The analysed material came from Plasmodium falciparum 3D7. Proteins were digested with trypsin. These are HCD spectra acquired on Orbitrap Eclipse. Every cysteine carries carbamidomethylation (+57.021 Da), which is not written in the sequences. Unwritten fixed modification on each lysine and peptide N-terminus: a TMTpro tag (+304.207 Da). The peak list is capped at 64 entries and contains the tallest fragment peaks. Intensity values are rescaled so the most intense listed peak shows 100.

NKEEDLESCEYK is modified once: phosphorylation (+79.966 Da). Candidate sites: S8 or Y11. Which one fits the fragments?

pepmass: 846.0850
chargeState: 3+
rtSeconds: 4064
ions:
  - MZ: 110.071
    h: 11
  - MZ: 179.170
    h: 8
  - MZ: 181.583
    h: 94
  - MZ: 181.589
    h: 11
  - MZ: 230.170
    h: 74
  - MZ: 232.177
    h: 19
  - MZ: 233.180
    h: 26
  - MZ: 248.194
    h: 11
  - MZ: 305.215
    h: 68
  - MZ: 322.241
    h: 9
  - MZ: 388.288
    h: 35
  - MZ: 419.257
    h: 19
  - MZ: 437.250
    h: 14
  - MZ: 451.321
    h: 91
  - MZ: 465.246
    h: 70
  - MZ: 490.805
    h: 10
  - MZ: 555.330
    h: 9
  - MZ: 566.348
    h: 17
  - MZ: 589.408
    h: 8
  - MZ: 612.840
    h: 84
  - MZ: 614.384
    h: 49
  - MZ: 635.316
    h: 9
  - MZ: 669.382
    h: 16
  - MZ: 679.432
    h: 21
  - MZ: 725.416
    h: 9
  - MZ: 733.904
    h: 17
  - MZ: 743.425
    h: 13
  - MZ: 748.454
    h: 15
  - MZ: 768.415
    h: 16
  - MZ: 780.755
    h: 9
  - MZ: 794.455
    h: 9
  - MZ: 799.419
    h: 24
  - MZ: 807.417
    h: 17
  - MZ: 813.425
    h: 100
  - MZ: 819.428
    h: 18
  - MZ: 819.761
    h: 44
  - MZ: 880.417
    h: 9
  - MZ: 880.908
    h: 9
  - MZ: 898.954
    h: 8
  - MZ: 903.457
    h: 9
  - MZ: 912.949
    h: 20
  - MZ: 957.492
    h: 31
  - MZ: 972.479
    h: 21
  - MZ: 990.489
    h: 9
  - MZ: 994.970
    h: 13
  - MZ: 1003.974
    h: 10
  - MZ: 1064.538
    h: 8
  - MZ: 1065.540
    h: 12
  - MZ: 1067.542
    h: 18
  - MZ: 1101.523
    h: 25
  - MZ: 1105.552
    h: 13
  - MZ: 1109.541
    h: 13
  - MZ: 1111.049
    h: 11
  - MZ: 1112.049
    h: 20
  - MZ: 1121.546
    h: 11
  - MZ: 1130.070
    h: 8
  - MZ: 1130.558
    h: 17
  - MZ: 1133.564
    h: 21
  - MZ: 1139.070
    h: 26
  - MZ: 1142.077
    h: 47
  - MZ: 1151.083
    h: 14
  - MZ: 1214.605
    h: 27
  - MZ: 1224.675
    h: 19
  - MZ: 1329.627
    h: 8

Result: site S8, NKEEDLES[Phospho]CEYK. y2 at 614.384, y3 at 743.425 and y4 at 903.457 can be matched with the modification on S8, but not with it on Y11.

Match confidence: very high
Matched peaks: 305.215: intact tag; 419.257: b1; 451.321: y1; 490.805: b3²⁺; 555.330: b4²⁺; 612.840: b5²⁺; 614.384: y2; 669.382: b6²⁺; 725.416: y3-H2O; 733.904: b7²⁺; 743.425: y3; 768.415: b8-H3PO4²⁺; 813.425: parent-H3PO4³⁺; 903.457: y4; 912.949: b10-H3PO4²⁺; 972.479: y5-H3PO4; 1101.523: y6-H3PO4; 1214.605: y7-H3PO4; 1224.675: b5; 1329.627: y8-H3PO4